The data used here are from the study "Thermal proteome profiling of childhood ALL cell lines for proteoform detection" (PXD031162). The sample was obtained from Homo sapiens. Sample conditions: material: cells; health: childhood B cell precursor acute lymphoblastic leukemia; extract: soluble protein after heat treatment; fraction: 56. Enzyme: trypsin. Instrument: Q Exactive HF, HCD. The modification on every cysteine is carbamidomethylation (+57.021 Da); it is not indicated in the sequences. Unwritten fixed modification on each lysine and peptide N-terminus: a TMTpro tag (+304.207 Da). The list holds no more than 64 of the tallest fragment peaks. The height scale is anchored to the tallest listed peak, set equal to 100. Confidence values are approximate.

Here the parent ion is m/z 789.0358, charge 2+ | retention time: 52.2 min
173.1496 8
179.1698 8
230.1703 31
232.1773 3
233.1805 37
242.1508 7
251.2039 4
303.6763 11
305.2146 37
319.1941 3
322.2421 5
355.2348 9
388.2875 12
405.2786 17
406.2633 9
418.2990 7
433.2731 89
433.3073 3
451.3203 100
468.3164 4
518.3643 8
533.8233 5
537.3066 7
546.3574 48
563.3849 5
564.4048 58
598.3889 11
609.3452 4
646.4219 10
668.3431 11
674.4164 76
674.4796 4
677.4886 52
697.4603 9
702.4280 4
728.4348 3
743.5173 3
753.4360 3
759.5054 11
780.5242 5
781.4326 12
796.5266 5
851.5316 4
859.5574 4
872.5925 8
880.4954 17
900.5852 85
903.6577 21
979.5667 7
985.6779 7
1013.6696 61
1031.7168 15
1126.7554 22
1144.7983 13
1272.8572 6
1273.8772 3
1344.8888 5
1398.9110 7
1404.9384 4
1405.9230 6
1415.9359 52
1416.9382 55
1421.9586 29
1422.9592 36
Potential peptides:
1) QLQLILLK (prob. 50%)
2) QLQLLLLK (prob. 50%)
Measured neutral mass: 1576.057 Da
Interpreted peaks under the best match: 242.1508 (int(LQ)), 305.2146 (whole tag), 355.2348 (int(LQL)), 405.2786 (a1), 433.2731 (b1), 433.3073 (y1-18), 451.3203 (y1), 468.3164 (int(LQLI)), 518.3643 (a2), 546.3574 (b2), 564.4048 (y2), 646.4219 (a3), 674.4164 (b3), 677.4886 (y3), 780.5242 (precursor-17^2+), 872.5925 (a5), 900.5852 (b5), 903.6577 (y5), 985.6779 (a6), 1013.6696 (b6), 1031.7168 (y6), 1126.7554 (b7), 1144.7983 (y7)